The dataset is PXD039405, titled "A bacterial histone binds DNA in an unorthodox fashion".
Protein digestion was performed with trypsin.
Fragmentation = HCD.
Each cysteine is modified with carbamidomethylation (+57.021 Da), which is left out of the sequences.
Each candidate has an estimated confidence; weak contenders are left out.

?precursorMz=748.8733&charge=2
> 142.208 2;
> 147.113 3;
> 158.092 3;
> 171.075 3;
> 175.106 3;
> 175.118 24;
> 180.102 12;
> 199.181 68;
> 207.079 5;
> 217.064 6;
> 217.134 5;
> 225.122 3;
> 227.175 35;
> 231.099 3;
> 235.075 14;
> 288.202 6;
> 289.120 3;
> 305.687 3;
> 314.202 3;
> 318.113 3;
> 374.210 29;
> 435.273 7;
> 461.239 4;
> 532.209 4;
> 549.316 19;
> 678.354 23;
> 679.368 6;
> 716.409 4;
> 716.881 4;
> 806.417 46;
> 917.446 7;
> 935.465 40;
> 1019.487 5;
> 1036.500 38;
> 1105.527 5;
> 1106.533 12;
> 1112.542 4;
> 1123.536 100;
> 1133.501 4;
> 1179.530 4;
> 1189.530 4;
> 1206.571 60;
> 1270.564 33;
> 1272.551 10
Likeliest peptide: LIM[+15.9949]STEQENFIR 99%
Molecular formula: C64H105N17O22S | Calculated mass: 1495.7341 Da | Precursor mass error: -1.4 ppm | Intensity explained: 87% | Cleavages seen: 10 of 11 | Source protein: Uncharacterized protein (B9G79_08115, A0A1Z3NDD5) | Taxon: Bdellovibrio bacteriovorus | Stretches of unproven order: none
Peak annotations: 158.09 = y1-NH3 | 175.12 = y1 | 199.18 = a2 | 207.08 = M[+15.9949]S-CO internal | 217.06 = M[+15.9949]S-H2O internal | 227.18 = b2 | 231.10 = TE internal | 235.08 = M[+15.9949]S internal | 288.20 = y2 | 374.21 = b3 | 435.27 = y3 | 461.24 = b4 | 549.32 = y4 | 678.35 = y5 | 806.42 = y6 | 917.45 = y7-H2O | 935.47 = y7 | 1019.49 = y8-NH3 | 1036.50 = y8 | 1105.53 = y9-H2O | 1106.53 = y9-NH3 | 1123.54 = y9 | 1206.57 = y10-CH4SO | 1270.56 = y10